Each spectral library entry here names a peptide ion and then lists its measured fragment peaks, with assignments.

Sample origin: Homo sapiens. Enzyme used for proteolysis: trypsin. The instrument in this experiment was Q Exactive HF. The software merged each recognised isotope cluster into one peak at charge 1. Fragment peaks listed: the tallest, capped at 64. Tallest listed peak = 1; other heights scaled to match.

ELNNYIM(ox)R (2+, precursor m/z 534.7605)
145.061  0.08
147.113  0.14
155.081  0.08
158.092  0.08 y1-NH3
166.053  0.07
169.097  0.08
169.133  0.12
170.118  0.05
175.119  0.67 y1
183.149  0.11
184.073  0.08
186.086  0.07
197.128  0.75
201.121  0.08
207.111  0.07
212.067  0.09
215.139  1.00 a2
225.123  0.26 b2-H2O
228.134  0.09
229.093  0.11
235.143  0.11
240.134  0.07
243.134  0.15 b2
244.165  0.09
246.155  0.16
252.134  0.18
258.156  0.28 y2-CH4SO
273.119  0.28
322.154  0.33 y2
323.172  0.08
332.121  0.07
339.166  0.14 b3-H2O
340.158  0.06
357.184  0.07
371.240  0.40 y3-CH4SO
381.220  0.06
390.178  0.06
408.187  0.14
435.239  0.32 y3
436.181  0.18
446.236  0.07
453.211  0.08 b4-H2O
503.288  0.08
554.220  0.09
554.312  0.06
560.280  0.17
598.303  0.24 y4
608.285  0.06
611.306  0.09
612.313  0.15
614.309  0.14
615.316  0.20
616.267  0.08 b5-H2O
631.314  0.08
648.347  0.34 y5-CH4SO
649.339  0.11
695.314  0.09 y5-NH3
699.413  0.66
712.340  0.20 y5
728.335  0.07
745.360  0.17
762.386  0.93 y6-CH4SO
826.385  0.31 y6
841.488  0.07
Match confidence: very high, 99%

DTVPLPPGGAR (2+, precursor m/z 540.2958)
147.113  0.03
155.081  0.01 internal PG
155.118  0.01
157.133  0.01
159.077  0.01
166.053  0.02
169.133  0.01 internal VP-CO
173.128  0.02
175.119  0.04 y1
183.149  0.17 internal PL-CO
187.071  0.01
189.087  0.05 a2
195.114  0.01 internal PP
197.128  0.02 internal VP
199.071  0.16 b2-H2O
211.122  0.01
211.143  0.08 internal PL
213.086  0.02
217.081  0.09 b2
217.436  0.07
229.130  0.06 y5++
233.165  0.02
235.108  0.02
270.146  0.01
276.179  0.01
277.084  0.02
282.146  0.01
298.138  0.08 b3-H2O
304.445  0.02
336.158  0.03
360.199  0.03 y4
382.724  0.01 y8++
397.220  0.01
398.203  0.02
400.228  0.01
438.159  0.01
457.251  0.12 y5
494.270  0.04
519.278  0.01
536.293  0.02
537.278  0.08 y6-NH3
554.303  1.00 y6
560.275  0.02
561.284  0.02
667.389  0.04 y7
747.407  0.01 y8-NH3
764.439  0.75 y8
Match confidence: very high, 99%

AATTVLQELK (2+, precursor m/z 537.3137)
147.102  0.13
147.113  0.57 y1
155.719  0.12
157.097  0.20
159.077  0.13
167.056  0.14
169.096  0.16
173.092  0.25
173.129  0.25
175.120  0.33
176.886  0.16
185.092  0.24
185.845  0.13
187.145  0.28
188.543  0.14
199.181  0.15
201.087  0.18
201.123  0.30
213.087  0.15
217.173  1.00
221.091  0.19
226.119  0.20 b3-H2O
228.134  0.14
230.114  0.31
239.094  0.14
242.151  0.24
244.131  0.14 b3
244.163  0.13
255.146  0.23
258.108  0.25
260.196  0.45 y2
263.139  0.24
272.171  0.23
284.160  0.20
299.063  0.66
300.062  0.84
309.156  0.19
327.167  0.19 b4-H2O
360.026  0.25
368.197  0.11
371.190  0.24 internal LQE
389.238  0.32 y3
396.951  0.13
398.245  0.12
416.037  0.31
419.237  0.14
500.275  0.22 y4-NH3
506.272  0.47
517.299  0.27 y4
619.353  0.16
630.385  0.79 y5
729.445  0.77 y6
748.393  0.17
773.359  0.12
830.490  0.32 y7
831.505  0.12
931.538  0.23 y8
Match confidence: very high, 99%

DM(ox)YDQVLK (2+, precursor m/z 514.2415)
146.060  0.03
147.113  0.47 y1
153.066  0.03
154.050  0.09
164.034  0.06
171.076  0.36
174.055  0.04
175.119  0.08
176.038  0.05
181.061  0.12
182.045  1.00
199.071  0.25 b2-CH4SO
200.140  0.05
201.123  0.03
215.139  0.04
218.525  0.10
219.113  0.03
221.059  0.05
228.134  0.05
242.186  0.06 y2-H2O
244.093  0.17
246.043  0.18
246.156  0.05
260.197  0.37 y2
263.070  0.31 b2
279.098  0.06
316.128  0.04
321.091  0.04
334.140  0.05
343.161  0.16 internal DQV
351.072  0.05
359.264  0.12 y3
362.133  0.07 b3-CH4SO
379.062  0.04
379.165  0.03
381.061  0.03
407.156  0.50 internal YDQ
443.720  0.04
459.148  0.04
464.724  0.09
469.314  0.05 y4-H2O
470.299  0.15 y4-NH3
473.237  0.04
477.159  0.04 b4-CH4SO
478.233  0.09
482.242  0.10 precursor-CH4SO++
487.324  0.14 y4
506.225  0.24 internal YDQV
541.163  0.03 b4
560.277  0.05
570.182  0.05
585.324  0.03 y5-NH3
587.207  0.06
589.270  0.03
602.351  0.33 y5
605.223  0.09 b5-CH4SO
669.240  0.05
686.275  0.03
704.283  0.14
715.376  0.04
765.414  0.54 y6
775.394  0.04
828.444  0.03
848.452  0.07 y7-CH4SO
Match confidence: very high, 99%